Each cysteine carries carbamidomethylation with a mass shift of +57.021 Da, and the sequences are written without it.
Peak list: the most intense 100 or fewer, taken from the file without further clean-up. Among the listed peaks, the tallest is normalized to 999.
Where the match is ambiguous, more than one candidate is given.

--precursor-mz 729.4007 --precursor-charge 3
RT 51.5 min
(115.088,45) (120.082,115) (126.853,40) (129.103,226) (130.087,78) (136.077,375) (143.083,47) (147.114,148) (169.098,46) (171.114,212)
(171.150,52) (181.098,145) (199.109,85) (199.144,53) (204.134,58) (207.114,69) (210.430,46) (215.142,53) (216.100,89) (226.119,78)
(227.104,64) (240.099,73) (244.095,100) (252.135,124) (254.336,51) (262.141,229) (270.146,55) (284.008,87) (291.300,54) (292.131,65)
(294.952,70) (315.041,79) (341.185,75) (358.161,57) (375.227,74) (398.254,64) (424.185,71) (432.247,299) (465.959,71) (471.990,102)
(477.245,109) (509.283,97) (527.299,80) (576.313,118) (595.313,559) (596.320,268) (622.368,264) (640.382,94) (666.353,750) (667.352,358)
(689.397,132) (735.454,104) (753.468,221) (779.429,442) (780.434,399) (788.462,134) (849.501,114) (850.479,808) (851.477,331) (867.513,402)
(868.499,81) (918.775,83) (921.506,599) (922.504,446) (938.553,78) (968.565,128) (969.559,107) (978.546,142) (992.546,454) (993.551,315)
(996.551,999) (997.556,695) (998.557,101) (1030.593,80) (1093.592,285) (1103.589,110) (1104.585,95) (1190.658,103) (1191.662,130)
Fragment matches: internal AA-CO (115.088), y1-H2O (129.103), y1-NH3 (130.087), immonium Y (136.077), internal AA (143.083), y1 (147.114), internal GL (171.114), internal PT-H2O (181.098), internal PT (199.109), internal NE-CO (216.100), internal EP (227.104), b2-H2O (240.099), internal NE (244.095), internal PTA-H2O (252.135), y2 (262.141), internal PTA (270.146), internal AYG (292.131), internal PTAA (341.185), y3 (375.227), y4 (432.247), b4-H2O (509.283), b4 (527.299), y5 (595.313), y5 isotope (596.320), b5-H2O (622.368), b5 (640.382), y6 (666.353), y6 isotope (667.352), b6-H2O (735.454), b6 (753.468), y7 (779.429), y7 isotope (780.434), b7-H2O (849.501), y8 (850.479), y8 isotope (851.477), b7 (867.513), y9 (921.506), y9 isotope (922.504), a8 (968.565), b8-H2O (978.546), y10 (992.546), y10 isotope (993.551), b8 (996.551), b8 isotope (997.556), b8 2nd isotope (998.557), b9 (1093.592), y12 (1190.658), y12 isotope (1191.662)
Candidate: (carb)-N(deam)VLRIINEPTAAAIAYGLDK (99%)
Matched intensity: 83%
Residues the ladder does not order: N1-R4

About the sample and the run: Origin (species): Homo sapiens. Fragmented using HCD.